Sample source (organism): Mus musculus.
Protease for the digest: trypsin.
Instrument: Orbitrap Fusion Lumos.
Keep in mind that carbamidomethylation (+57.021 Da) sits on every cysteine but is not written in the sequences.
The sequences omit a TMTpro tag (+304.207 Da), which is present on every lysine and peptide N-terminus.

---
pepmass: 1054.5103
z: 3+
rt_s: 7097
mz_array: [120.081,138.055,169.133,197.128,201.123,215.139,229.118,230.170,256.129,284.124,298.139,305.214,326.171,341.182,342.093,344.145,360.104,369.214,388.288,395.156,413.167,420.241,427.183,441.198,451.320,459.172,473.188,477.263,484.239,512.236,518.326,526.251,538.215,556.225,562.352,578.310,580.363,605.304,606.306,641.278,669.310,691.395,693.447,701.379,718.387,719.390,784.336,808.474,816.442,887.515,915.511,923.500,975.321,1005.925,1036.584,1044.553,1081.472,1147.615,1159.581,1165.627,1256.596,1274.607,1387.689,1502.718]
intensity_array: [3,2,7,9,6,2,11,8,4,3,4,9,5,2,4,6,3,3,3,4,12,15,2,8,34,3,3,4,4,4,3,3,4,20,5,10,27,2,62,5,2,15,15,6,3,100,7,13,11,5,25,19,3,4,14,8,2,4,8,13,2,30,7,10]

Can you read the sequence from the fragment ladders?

For the precursor at m/z 1054.5103 in charge state 3+, the neutral mass is 3160.509 Da.

y series (read from the C-terminus; start 19.018, water plus a proton):
y1 451.320: +432.302 = K(+304.21)
y2 580.363: +129.043 = E
y3 693.447: +113.084 = L/I
y4 808.474: +115.027 = D
y5 923.500: +115.026 = D
y6 1036.584: +113.084 = L/I
y7 1165.627: +129.043 = E
Going from the last y ion to the whole peptide (MH+): 1995.89 = a gap (residues unknown)

The b ions, taken from the N-terminus, build up from a proton (1.007):
b1 420.241: +419.234 = D with the terminal +304.21
b2 477.263: +57.022 = G
b3 606.306: +129.043 = E
b4 719.390: +113.084 = L/I
b5 816.442: +97.052 = P
b6 915.511: +99.069 = V
b7 1044.553: +129.042 = E
b8 1159.581: +115.028 = D
b9 1274.607: +115.026 = D
b10 1387.689: +113.082 = L/I
b11 1502.718: +115.029 = D

The complement of y 1165.627 lies 494.18 from b 1502.718: a gap (residues unknown)

Together the steps give DGELPVEDDLD{494.18}ELDDLEK, with each open stretch written as its mass. L is written for L/I.

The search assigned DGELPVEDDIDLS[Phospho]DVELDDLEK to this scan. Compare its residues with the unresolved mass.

494.18 = LS[Phospho]DV (calculated 494.178)
The peptide's calculated mass is 3160.509 Da.

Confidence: near certain
Identified fragments:
int. PV-CO 169.13
int. PV 197.13
int. VE-CO 201.12
int. VE 229.12
intact tag 305.21
int. PVE 326.17
int. EDD-H2O 342.09
int. VED 344.15
int. EDD 360.10
b1 420.24
int. PVED 441.20
y1 451.32
int. VEDD 459.17
int. EDDI 473.19
b2 477.26
int. PVEDD 556.23
y2-H2O 562.35
a3 578.31
y2 580.36
b3 606.31
int. PVEDDI 669.31
a4 691.40
y3 693.45
b4-H2O 701.38
b4 719.39
y4 808.47
b5 816.44
a6 887.52
b6 915.51
y5 923.50
y6 1036.58
b7 1044.55
y7-H2O 1147.62
b8 1159.58
y7 1165.63
b9-H2O 1256.60
b9 1274.61
b10 1387.69
b11 1502.72